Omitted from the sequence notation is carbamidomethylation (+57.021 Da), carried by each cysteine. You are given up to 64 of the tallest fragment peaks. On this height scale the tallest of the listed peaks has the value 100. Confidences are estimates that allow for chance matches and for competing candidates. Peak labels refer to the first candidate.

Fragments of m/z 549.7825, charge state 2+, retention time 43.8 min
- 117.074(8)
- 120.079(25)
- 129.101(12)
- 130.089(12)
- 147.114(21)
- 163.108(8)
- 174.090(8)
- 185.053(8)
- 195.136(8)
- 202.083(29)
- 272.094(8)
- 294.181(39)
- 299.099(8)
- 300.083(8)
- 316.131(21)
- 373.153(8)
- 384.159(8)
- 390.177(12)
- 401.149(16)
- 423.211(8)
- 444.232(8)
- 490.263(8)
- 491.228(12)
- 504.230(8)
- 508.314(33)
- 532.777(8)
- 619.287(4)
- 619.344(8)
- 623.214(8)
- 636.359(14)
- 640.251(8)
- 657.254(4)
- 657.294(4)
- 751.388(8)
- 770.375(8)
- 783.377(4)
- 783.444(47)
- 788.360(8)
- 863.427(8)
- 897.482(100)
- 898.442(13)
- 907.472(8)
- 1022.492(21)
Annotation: imm(F) (120.08); y1-18 (129.10); y1 (147.11); a2 (174.09); b2-17 (185.05); b2 (202.08); y2 (294.18); b3-17 (299.10); b3 (316.13); int NFQ (390.18); int FQTL (490.26); int NFQT (491.23); y4 (508.31); y5-17 (619.34); y5 (636.36); y6 (783.44); b7-17 (788.36); y7 (897.48)
Possible peptides:
1. SNNFQTLFK | 99%
Molecular formula: C50H75N13O15
Monoisotopic mass: 1097.5506 Da
Mass error: -0.1 ppm
Source protein: Vicilin-like (LOC101515515, A0A1S2XQR4)
Location: 35-43
Precursor neutral mass: 1097.550 Da
Stretches of unproven order: S1-N2, T6-L7

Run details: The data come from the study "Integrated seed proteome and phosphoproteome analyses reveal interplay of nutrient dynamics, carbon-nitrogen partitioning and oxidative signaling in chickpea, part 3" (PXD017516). The sample was sourced from Cicer arietinum. Conditions of this sample: material: seed; extract: TiO2 phosphopeptide enrichment. Digestion of the proteins employed trypsin. Instrument used: TripleTOF 6600.